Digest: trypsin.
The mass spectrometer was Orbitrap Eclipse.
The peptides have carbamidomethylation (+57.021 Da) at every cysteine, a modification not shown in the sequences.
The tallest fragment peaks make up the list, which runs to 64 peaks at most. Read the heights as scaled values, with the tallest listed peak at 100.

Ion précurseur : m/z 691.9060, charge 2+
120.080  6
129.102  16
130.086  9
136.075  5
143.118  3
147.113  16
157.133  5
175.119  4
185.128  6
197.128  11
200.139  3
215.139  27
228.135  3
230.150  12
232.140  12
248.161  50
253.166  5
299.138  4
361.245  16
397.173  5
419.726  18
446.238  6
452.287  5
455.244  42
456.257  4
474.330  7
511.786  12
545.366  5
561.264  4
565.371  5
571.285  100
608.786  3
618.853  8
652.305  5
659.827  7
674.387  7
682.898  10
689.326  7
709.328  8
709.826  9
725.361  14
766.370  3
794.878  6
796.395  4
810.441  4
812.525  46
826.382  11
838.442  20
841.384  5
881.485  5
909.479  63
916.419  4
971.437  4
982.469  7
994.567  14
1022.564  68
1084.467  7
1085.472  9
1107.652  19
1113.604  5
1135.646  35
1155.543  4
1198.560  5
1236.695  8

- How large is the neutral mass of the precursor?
  Multiplying (m/z − 1.00728) by 2 gives a neutral mass of 1381.797 Da.

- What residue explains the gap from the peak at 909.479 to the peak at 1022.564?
  The difference is 113.085, which corresponds to leucine or isoleucine (L/I), residue mass 113.084.

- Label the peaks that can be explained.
  y1 +K = 147.11, y2 +T = 248.16, y3 +I = 361.25, y4 +L = 474.33, y5 +A = 545.37, y8 +PGL = 812.53, b4 = 456.26, b5 +D = 571.29, b7 +PG = 725.36, b8 +L = 838.44, b8++ = 419.73, b9 +A = 909.48, b9++ = 455.24, b10 +L = 1022.56, b10++ = 511.79, b11 +I = 1135.65, b12 +T = 1236.70, b12++ = 618.85, y1-H2O = 129.10, y1-NH3 = 130.09, y2-H2O = 230.15, b2-NH3 = 253.17, b9-H2O++ = 446.24, a9 = 881.49, a10 = 994.57, a11 = 1107.65, precursor-H2O++ = 682.90, internal LA-CO = 157.13, internal LA = 185.13, internal IT-H2O = 197.13, internal IT = 215.14, internal PGLAL = 452.29, internal PGLALI = 565.37

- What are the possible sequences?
  LRGEDPGLALITK
ID confidence: 99%

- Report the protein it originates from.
  Uncharacterized protein (KIW84_056528, A0A9D4X1Q2, Pisum sativum), residues 291 to 303 (shared; other genes: 1).

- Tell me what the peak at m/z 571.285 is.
  mz=571.285; ion=b5; description=the first 5 residues (LRGED), charge 1+

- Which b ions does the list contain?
  b4, b5, b7, b8, b9, b10, b11 and b12.